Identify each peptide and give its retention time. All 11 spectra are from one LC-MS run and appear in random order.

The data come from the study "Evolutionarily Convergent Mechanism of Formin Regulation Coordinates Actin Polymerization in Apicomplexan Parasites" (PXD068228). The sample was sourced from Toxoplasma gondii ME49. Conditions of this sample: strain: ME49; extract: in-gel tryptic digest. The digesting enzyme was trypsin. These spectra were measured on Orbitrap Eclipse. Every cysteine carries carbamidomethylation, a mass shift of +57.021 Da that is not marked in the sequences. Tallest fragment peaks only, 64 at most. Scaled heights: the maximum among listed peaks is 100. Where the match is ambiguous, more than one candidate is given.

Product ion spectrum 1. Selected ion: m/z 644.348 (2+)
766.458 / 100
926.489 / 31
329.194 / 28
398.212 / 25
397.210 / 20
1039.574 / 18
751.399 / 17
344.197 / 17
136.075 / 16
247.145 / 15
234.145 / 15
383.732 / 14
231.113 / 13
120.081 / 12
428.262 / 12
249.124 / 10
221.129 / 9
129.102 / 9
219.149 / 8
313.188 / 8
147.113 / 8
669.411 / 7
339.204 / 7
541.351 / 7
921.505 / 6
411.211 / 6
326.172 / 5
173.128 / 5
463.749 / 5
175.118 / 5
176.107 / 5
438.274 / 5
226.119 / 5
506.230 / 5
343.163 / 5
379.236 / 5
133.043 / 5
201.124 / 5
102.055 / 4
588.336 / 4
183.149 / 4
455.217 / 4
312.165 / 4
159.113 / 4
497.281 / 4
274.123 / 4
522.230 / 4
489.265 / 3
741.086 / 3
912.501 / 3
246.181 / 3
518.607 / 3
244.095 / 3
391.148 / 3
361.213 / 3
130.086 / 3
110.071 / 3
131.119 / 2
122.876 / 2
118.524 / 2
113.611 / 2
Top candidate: FTLCPQLVPGR (0.99)
Marked peaks: 120.08 is imm(F), 133.04 is imm(C(cam)), 175.12 is y1, 221.13 is a2, 226.12 is internal PQ, 231.11 is b2-18, 249.12 is b2, 274.12 is internal LC, 312.17 is y3-17, 329.19 is y3, 339.20 is internal PQL, 344.20 is b3-18, 383.73 is y7^2+, 428.26 is y4, 438.27 is internal PQLV, 463.75 is y8^2+, 541.35 is y5, 669.41 is y6, 766.46 is y7, 926.49 is y8, 1039.57 is y9
RT (min): 74.4

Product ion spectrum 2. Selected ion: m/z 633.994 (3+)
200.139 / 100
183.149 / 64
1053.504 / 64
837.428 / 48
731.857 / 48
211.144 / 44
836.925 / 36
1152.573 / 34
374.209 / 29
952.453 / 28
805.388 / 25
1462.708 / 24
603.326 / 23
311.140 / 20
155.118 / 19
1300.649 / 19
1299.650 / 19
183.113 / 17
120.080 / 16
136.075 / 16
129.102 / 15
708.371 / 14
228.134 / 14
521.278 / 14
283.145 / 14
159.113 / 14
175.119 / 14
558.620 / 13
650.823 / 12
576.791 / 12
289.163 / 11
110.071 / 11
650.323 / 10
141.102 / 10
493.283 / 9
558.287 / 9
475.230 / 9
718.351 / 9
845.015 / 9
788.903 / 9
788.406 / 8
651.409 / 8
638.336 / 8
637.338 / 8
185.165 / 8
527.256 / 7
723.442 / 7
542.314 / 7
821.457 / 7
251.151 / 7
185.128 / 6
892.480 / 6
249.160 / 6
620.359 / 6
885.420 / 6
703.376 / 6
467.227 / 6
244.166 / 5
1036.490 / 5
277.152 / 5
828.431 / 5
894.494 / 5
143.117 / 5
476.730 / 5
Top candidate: NIPIYFVTFSDKGENR (0.99)
Marked peaks: 120.08 is imm(F), 136.08 is imm(Y), 175.12 is y1, 183.15 is internal IP-28, 200.14 is a2, 211.14 is internal IP, 228.13 is b2, 283.15 is internal YF-28, 289.16 is y2, 311.14 is internal YF, 374.21 is internal PIY, 475.23 is y4, 476.73 is y8^2+, 521.28 is internal PIYF, 527.26 is y9^2+, 558.29 is y14^3+, 558.62 is y14^3+ M+1, 576.79 is y10^2+, 603.33 is y5, 650.32 is y11^2+, 650.82 is y11^2+ M+1, 718.35 is y6, 731.86 is y12^2+, 788.41 is y13^2+, 788.90 is y13^2+ M+1, 805.39 is y7, 836.93 is y14^2+, 837.43 is y14^2+ M+1, 952.45 is y8, 1036.49 is y9-17, 1053.50 is y9, 1152.57 is y10, 1299.65 is y11, 1300.65 is y11 M+1, 1462.71 is y12
RT (min): 82.2

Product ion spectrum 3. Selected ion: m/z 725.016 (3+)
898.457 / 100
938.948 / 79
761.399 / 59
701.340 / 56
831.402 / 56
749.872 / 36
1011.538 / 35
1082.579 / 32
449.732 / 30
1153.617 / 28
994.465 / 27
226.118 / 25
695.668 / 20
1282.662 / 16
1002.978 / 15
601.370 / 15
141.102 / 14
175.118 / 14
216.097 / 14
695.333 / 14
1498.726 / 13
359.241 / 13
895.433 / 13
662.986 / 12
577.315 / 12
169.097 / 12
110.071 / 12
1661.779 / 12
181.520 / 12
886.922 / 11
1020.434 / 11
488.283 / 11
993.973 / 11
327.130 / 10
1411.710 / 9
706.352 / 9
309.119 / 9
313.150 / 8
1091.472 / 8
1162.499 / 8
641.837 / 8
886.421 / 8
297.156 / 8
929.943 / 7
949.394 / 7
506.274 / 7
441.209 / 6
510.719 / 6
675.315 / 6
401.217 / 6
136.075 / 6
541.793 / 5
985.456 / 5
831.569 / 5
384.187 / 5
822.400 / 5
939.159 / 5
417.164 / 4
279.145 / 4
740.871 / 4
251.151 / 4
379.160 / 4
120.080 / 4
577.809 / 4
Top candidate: APQSQYSEEAAIHCLEALR (0.99)
Marked peaks: 110.07 is imm(H), 136.08 is imm(Y), 141.10 is a2, 169.10 is b2, 175.12 is y1, 216.10 is internal QS, 226.12 is internal PQ, 251.15 is internal IH, 279.15 is b3-18, 297.16 is b3, 313.15 is internal PQS, 359.24 is y3, 379.16 is internal SQY, 384.19 is b4, 417.16 is internal SEEA, 441.21 is internal PQSQ, 449.73 is y7^2+, 488.28 is y4, 506.27 is y8^2+, 541.79 is y9^2+, 577.32 is y10^2+, 601.37 is y5, 641.84 is y11^2+, 675.32 is b6, 701.34 is y18^3+, 706.35 is y12^2+, 740.87 is y13-18^2+, 749.87 is y13^2+, 761.40 is y6, 822.40 is y14-18^2+, 831.40 is y14^2+, 886.42 is y15-18^2+, 886.92 is y15-17^2+, 895.43 is y15^2+, 898.46 is y7, 929.94 is y16-18^2+, 938.95 is y16^2+, 993.97 is y17-18^2+, 994.47 is y17-17^2+, 1002.98 is y17^2+, 1011.54 is y8, 1020.43 is b9, 1082.58 is y9, 1091.47 is b10, 1153.62 is y10, 1162.50 is b11, 1282.66 is y11, 1411.71 is y12, 1498.73 is y13, 1661.78 is y14
RT (min): 78.2

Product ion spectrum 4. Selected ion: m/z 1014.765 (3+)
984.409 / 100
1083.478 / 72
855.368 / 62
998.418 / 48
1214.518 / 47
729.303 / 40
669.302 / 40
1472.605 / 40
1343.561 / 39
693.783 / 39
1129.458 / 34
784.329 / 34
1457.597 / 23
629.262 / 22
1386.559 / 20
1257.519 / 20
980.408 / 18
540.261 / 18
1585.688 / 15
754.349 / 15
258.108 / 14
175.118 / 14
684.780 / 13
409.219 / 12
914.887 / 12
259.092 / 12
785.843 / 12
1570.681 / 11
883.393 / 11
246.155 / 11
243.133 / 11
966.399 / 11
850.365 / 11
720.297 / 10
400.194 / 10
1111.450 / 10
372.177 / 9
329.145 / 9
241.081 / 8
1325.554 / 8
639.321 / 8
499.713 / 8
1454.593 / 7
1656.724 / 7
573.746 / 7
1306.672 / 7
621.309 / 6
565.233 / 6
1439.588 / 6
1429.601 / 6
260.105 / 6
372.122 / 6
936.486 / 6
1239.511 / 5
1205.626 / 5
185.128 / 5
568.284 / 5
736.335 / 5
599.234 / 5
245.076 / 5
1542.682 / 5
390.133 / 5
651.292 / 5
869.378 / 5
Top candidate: EGGRPAADEDMQEALEEMVEADEMYAR (0.99)
Marked peaks: 175.12 is y1, 185.13 is internal AL, 241.08 is internal EE-18, 243.13 is internal LE, 245.08 is internal DE, 246.16 is y2, 258.11 is internal QE, 259.09 is internal EE, 260.11 is internal MQ, 329.15 is internal QEA, 372.12 is internal EEM-18, 372.18 is internal LEE, 390.13 is internal EEM, 400.19 is b4, 409.22 is y3, 499.71 is b10^2+, 540.26 is y4, 565.23 is b11^2+, 568.28 is b6, 599.23 is internal PAADED, 621.31 is b7-18, 629.26 is b12^2+, 639.32 is b7, 651.29 is y5-18, 669.30 is y5, 684.78 is b13-18^2+, 693.78 is b13^2+, 720.30 is b14-18^2+, 729.30 is b14^2+, 736.34 is b8-18, 754.35 is b8, 784.33 is y6, 785.84 is b15^2+, 850.37 is b16^2+, 855.37 is y7, 883.39 is b9, 914.89 is b17^2+, 966.40 is y8-18, 980.41 is b18^2+, 984.41 is y8, 998.42 is b10, 1083.48 is y9, 1111.45 is b11-18, 1129.46 is b11, 1214.52 is y10, 1239.51 is b12-18, 1257.52 is b12, 1325.55 is y11-18, 1343.56 is y11, 1386.56 is b13, 1429.60 is a14, 1439.59 is b14-18, 1454.59 is y12-18, 1457.60 is b14, 1472.61 is y12, 1542.68 is a15, 1570.68 is b15, 1585.69 is y13, 1656.72 is y14
RT (min): 107.2

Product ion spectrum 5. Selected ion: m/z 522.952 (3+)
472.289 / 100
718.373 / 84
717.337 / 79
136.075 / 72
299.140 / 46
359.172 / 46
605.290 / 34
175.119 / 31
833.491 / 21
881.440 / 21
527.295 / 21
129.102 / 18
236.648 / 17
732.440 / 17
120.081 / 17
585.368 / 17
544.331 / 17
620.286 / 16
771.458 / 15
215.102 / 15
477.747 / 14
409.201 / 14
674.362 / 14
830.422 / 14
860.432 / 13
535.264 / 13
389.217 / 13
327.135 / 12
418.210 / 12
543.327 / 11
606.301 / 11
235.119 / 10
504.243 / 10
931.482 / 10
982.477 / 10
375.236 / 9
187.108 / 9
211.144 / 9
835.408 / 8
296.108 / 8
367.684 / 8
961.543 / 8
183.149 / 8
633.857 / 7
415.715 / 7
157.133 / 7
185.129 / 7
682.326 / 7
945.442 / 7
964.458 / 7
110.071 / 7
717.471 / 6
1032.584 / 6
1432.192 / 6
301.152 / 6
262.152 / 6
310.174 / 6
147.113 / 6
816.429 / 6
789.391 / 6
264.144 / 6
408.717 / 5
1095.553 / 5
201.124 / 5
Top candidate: DGKPHAQTFLPLSR (0.99)
Marked peaks: 110.07 is imm(H), 120.08 is imm(F), 175.12 is y1, 183.15 is internal LP-28, 201.12 is internal LS, 211.14 is internal LP, 235.12 is internal PH, 236.65 is y4^2+, 262.15 is y2, 301.15 is b3, 359.17 is b7-17^2+, 367.68 is b7^2+, 375.24 is y3, 409.20 is b8-18^2+, 418.21 is b8^2+, 472.29 is y4, 535.26 is b5, 585.37 is y5, 606.30 is b6, 633.86 is y11^2+, 717.34 is b7-17, 732.44 is y6, 833.49 is y7, 835.41 is b8, 961.54 is y8, 964.46 is b9-18, 982.48 is b9, 1032.58 is y9, 1095.55 is b10
RT (min): 43.2

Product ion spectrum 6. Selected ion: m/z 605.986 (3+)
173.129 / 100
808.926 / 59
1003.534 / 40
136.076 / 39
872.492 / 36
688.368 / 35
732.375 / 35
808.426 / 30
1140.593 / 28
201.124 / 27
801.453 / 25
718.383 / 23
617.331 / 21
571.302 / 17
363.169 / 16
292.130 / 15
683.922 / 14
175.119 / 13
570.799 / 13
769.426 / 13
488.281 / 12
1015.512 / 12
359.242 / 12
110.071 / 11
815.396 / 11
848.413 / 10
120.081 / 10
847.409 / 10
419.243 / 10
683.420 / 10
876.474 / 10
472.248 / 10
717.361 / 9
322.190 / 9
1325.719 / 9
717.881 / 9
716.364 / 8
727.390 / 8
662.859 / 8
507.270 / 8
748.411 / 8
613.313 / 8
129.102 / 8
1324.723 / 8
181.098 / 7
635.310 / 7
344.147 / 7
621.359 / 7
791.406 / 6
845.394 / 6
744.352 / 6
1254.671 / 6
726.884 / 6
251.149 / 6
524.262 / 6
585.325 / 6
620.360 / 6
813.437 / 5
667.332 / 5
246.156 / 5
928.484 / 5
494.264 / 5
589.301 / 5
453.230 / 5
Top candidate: SLYQALHMALAEELAR (0.99)
Marked peaks: 110.07 is imm(H), 136.08 is imm(Y), 173.13 is a2, 175.12 is y1, 201.12 is b2, 246.16 is y2, 292.13 is internal YQ, 359.24 is y3, 363.17 is internal YQA, 453.23 is internal ALHM, 488.28 is y4, 570.80 is y10^2+, 571.30 is y10^2+ M+1, 617.33 is y5, 662.86 is y12^2+, 688.37 is y6, 717.88 is y13-18^2+, 718.38 is y13-17^2+, 726.88 is y13^2+, 727.39 is y13^2+ M+1, 801.45 is y7, 808.43 is y14^2+, 813.44 is b7, 872.49 is y8, 1003.53 is y9, 1015.51 is b9, 1140.59 is y10, 1324.72 is y12, 1325.72 is y12 M+1
Probable co-eluting peptide: AGGAHIIQQIVEDLKDPSEPFR [z=4] - 322.19 is y2, 419.24 is y3, 507.27 is b6, 620.36 is b7, 732.38 is y6, 876.47 is b9
RT (min): 96.5

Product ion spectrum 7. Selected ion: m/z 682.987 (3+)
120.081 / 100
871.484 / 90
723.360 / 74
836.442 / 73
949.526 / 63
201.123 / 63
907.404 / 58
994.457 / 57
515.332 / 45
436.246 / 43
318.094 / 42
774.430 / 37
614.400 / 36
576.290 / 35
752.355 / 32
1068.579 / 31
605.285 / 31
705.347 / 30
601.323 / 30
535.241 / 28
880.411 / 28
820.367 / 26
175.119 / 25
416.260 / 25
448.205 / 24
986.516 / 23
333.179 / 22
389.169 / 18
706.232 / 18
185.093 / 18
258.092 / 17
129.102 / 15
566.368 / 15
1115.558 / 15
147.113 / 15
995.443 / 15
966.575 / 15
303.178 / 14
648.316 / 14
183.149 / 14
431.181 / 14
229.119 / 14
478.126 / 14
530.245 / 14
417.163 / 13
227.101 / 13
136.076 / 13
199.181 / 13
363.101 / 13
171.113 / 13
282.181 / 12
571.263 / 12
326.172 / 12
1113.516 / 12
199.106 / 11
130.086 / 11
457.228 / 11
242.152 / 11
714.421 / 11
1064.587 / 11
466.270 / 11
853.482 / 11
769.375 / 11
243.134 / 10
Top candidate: DIDCSDLLEDPCVVIQR (0.99)
Marked peaks: 175.12 is y1, 201.12 is a2, 229.12 is b2, 303.18 is y2, 363.10 is internal DCS, 416.26 is y3, 436.25 is y7^2+, 478.13 is internal DCSD, 515.33 is y4, 614.40 is y5, 706.23 is b6, 774.43 is y6, 871.48 is y7, 986.52 is y8, 1115.56 is y9
RT (min): 90.2

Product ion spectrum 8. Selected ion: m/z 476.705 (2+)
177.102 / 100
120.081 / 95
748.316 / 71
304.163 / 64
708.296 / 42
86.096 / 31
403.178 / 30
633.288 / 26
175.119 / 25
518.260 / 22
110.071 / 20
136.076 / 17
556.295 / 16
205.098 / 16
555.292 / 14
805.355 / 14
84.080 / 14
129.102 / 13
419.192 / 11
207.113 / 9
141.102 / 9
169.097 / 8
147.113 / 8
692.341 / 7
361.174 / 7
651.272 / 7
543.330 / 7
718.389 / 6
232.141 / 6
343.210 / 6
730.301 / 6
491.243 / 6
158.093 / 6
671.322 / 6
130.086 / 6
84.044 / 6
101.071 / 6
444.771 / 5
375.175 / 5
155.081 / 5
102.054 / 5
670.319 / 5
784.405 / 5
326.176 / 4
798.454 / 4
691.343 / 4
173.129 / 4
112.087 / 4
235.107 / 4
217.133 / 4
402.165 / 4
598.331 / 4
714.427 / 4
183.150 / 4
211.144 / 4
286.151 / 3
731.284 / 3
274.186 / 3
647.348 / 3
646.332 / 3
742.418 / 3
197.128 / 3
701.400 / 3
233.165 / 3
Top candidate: GFDDVDER (0.99)
Marked peaks: 84.04 is imm(E-18), 102.05 is imm(E), 112.09 is imm(R-17), 120.08 is imm(F), 158.09 is y1-17, 175.12 is y1, 177.10 is a2, 205.10 is b2, 286.15 is y2-18, 304.16 is y2, 402.17 is y3-17, 419.19 is y3, 518.26 is y4, 633.29 is y5, 730.30 is y6-18, 731.28 is y6-17, 748.32 is y6
RT (min): 22.9

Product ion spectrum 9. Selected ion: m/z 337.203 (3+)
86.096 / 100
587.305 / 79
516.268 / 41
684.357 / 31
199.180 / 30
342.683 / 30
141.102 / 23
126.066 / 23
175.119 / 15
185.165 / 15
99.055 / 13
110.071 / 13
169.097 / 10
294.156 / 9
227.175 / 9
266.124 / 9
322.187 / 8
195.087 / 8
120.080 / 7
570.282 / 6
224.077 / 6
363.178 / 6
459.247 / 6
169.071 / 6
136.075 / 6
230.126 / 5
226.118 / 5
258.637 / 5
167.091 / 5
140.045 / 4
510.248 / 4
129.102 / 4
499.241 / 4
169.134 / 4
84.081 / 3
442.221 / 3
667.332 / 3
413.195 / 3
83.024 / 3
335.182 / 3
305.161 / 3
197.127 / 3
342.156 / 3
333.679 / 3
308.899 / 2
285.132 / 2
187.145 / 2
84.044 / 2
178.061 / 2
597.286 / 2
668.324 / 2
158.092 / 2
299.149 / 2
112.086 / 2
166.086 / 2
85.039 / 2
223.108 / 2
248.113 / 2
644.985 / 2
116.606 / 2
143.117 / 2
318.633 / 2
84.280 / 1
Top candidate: LLVPAGHFR (0.99)
Marked peaks: 86.10 is imm(L/I), 110.07 is imm(H), 112.09 is imm(R-17), 120.08 is imm(F), 141.10 is internal PA-28, 158.09 is y1-17, 167.09 is internal GH-28, 169.10 is internal PA, 169.13 is internal VP-28, 175.12 is y1, 195.09 is internal GH, 197.13 is internal VP, 199.18 is a2, 226.12 is internal PAG, 227.18 is b2, 230.13 is y3^2+, 258.64 is y4^2+, 266.12 is internal AGH, 285.13 is internal HF, 294.16 is y5^2+, 305.16 is y2-17, 322.19 is y2, 342.16 is internal GHF, 342.68 is y6^2+, 363.18 is internal PAGH, 413.20 is internal AGHF, 442.22 is y3-17, 459.25 is y3, 499.24 is y4-17, 510.25 is internal PAGHF, 516.27 is y4, 570.28 is y5-17, 587.31 is y5, 667.33 is y6-17, 684.36 is y6
RT (min): 40.3

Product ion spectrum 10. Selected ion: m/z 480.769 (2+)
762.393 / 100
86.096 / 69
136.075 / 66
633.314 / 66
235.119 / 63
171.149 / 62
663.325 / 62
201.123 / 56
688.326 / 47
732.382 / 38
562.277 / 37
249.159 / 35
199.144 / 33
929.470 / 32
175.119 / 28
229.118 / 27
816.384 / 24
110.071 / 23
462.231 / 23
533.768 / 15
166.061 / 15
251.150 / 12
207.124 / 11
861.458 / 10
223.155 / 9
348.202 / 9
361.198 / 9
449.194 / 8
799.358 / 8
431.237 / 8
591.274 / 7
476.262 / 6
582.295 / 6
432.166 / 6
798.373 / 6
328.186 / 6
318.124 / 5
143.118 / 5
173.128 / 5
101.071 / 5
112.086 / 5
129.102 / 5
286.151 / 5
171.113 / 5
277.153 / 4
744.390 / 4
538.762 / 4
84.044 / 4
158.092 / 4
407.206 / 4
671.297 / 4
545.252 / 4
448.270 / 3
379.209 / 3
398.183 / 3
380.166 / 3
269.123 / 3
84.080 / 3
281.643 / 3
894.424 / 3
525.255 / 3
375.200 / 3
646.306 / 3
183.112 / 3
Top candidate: VVVTLNCR (0.99)
Marked peaks: 86.10 is imm(L/I), 112.09 is imm(R-17), 158.09 is y1-17, 171.15 is a2, 175.12 is y1, 199.14 is b2, 281.64 is y4^2+, 318.12 is y2-17, 431.24 is y7^2+, 432.17 is y3-17, 449.19 is y3, 545.25 is y4-17, 562.28 is y4, 646.31 is y5-17, 663.33 is y5, 744.39 is y6-18, 762.39 is y6, 861.46 is y7
Probable co-eluting peptide: IYPHLQPESAER [z=3] - 277.15 is b2, 375.20 is y3, 462.23 is y4, 591.27 is y5, 688.33 is y6, 816.38 is y7, 929.47 is y8
RT (min): 31.1

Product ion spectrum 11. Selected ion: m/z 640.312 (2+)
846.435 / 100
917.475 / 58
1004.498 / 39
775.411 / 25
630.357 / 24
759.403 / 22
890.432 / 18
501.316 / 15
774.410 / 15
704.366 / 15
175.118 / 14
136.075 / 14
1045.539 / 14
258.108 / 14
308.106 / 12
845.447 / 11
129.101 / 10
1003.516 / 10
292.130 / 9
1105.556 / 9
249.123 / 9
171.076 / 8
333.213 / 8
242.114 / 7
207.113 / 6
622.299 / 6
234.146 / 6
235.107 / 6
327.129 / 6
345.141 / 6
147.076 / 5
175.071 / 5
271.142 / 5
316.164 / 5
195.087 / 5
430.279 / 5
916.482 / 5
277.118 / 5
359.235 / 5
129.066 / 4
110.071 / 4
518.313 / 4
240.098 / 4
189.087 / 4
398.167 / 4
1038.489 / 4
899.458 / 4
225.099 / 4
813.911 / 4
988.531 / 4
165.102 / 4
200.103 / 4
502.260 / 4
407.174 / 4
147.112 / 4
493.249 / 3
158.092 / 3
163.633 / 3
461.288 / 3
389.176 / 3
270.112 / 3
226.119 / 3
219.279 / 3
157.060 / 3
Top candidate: SSTSASEEAAALR (0.99)
Marked peaks: 147.08 is a2, 157.06 is b2-18, 158.09 is y1-17, 171.08 is internal ST-18, 175.07 is b2, 175.12 is y1, 189.09 is internal ST, 258.11 is b3-18, 345.14 is b4-18, 359.24 is y3, 430.28 is y4, 501.32 is y5, 630.36 is y6, 759.40 is y7, 846.44 is y8, 899.46 is y9-18, 917.48 is y9, 1004.50 is y10, 1105.56 is y11
Probable co-eluting peptide: YAGAAAGAETIQR [z=2] - 235.11 is b2, 292.13 is b3, 774.41 is y7, 845.45 is y8, 916.48 is y9
RT (min): 23.8